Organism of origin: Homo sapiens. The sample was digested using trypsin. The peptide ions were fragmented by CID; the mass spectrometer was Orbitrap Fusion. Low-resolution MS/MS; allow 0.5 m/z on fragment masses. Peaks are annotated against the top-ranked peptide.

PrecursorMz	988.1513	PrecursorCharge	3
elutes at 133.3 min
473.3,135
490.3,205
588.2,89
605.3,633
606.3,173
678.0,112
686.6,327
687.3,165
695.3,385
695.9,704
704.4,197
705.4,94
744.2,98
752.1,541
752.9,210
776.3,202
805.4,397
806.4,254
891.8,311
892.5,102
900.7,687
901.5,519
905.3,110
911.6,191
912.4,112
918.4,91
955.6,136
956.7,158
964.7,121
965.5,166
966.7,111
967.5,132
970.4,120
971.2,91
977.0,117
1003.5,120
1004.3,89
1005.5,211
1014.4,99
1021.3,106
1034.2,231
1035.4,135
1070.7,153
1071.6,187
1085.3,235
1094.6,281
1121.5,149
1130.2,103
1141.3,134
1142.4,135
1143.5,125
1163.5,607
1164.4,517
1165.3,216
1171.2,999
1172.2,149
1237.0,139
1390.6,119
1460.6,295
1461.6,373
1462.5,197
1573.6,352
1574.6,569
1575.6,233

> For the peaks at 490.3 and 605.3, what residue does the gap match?
The residue matching the gap of 115.0 is aspartate (D), residue mass 115.0.

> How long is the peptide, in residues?
It contains 25 residues.

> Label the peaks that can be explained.
490.3 y(2)+, 588.2 y(3)-NH3+, 605.3 y(3)+, 606.3 y(3)+ isotope, 687.3 y(4)-NH3+, 695.3 y(11)++, 704.4 y(4)+, 705.4 y(4)+ isotope, 752.1 y(12)++, 776.3 b(7)+, 805.4 y(5)+, 806.4 y(5)+ isotope, 900.7 y(15)++ or b(16)++, 905.3 b(8)+, 918.4 y(6)+, 965.5 y(16)++, 970.4 b(18)-H2O++, 1005.5 y(7)+, 1070.7 b(20)-H2O++, 1130.2 b(21)++, 1163.5 y(9)+ or b(10)+, 1237.0 b(23)++, 1460.6 b(13)+, 1573.6 b(14)+

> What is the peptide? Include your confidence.
* LIDDYGVEEEPAELPEGTSLTVDNK[TMT6plex], probability 90%

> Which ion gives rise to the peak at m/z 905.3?
The m/z 905.3 peak is b(8)+, meaning the first 8 residues (LIDDYGVE), charge 1+.

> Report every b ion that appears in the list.
b7, b8, b13, b14, b21 and b23.

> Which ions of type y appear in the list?
y2, y3, y4, y5, y6, y7, y11, y12 and y16.

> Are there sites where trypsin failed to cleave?
The peptide contains none.